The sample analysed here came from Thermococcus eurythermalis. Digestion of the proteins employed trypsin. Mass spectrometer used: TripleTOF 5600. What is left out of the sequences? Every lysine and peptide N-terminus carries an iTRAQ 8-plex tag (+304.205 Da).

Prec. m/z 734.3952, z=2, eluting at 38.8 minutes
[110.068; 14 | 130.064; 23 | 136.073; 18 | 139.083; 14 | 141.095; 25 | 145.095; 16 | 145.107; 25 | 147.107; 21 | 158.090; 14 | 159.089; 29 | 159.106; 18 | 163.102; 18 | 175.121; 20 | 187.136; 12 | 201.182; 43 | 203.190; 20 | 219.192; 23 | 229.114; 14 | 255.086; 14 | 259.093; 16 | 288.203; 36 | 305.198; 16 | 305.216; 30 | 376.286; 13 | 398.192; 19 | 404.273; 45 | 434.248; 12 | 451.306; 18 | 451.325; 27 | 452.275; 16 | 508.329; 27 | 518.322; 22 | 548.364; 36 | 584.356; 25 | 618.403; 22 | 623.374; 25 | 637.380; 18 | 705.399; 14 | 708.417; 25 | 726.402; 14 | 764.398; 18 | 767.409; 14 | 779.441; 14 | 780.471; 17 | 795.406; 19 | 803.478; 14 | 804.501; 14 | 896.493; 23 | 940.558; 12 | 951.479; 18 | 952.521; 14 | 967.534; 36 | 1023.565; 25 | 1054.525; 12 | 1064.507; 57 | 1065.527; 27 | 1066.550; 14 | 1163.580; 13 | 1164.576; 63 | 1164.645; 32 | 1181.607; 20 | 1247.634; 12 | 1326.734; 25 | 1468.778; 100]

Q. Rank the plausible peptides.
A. VNWFAEELR
Match probability: 0.98

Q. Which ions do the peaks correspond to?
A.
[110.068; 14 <unknown> | 130.064; 23 <unknown> | 136.073; 18 <unknown> | 139.083; 14 <unknown> | 141.095; 25 <unknown> | 145.095; 16 <unknown> | 145.107; 25 <unknown> | 147.107; 21 <unknown> | 158.090; 14 <y1-NH3> | 159.089; 29 <Imm-W> | 159.106; 18 <unknown> | 163.102; 18 <unknown> | 175.121; 20 <y1> | 187.136; 12 <unknown> | 201.182; 43 <unknown> | 203.190; 20 <unknown> | 219.192; 23 <unknown> | 229.114; 14 <unknown> | 255.086; 14 <unknown> | 259.093; 16 <unknown> | 288.203; 36 <y2> | 305.198; 16 <unknown> | 305.216; 30 <whole tag> | 376.286; 13 <a1> | 398.192; 19 <unknown> | 404.273; 45 <unknown> | 434.248; 12 <unknown> | 451.306; 18 <unknown> | 451.325; 27 <unknown> | 452.275; 16 <unknown> | 508.329; 27 <unknown> | 518.322; 22 <b2> | 548.364; 36 <unknown> | 584.356; 25 <unknown> | 618.403; 22 <unknown> | 623.374; 25 <unknown> | 637.380; 18 <unknown> | 705.399; 14 <unknown> | 708.417; 25 <unknown> | 726.402; 14 <unknown> | 764.398; 18 <y6> | 767.409; 14 <unknown> | 779.441; 14 <unknown> | 780.471; 17 <unknown> | 795.406; 19 <unknown> | 803.478; 14 <unknown> | 804.501; 14 <unknown> | 896.493; 23 <unknown> | 940.558; 12 <unknown> | 951.479; 18 <unknown> | 952.521; 14 <unknown> | 967.534; 36 <unknown> | 1023.565; 25 <unknown> | 1054.525; 12 <unknown> | 1064.507; 57 <y8> | 1065.527; 27 <unknown> | 1066.550; 14 <unknown> | 1163.580; 13 <b7-NH3> | 1164.576; 63 <unknown> | 1164.645; 32 <unknown> | 1181.607; 20 <unknown> | 1247.634; 12 <unknown> | 1326.734; 25 <unknown> | 1468.778; 100 <unknown>]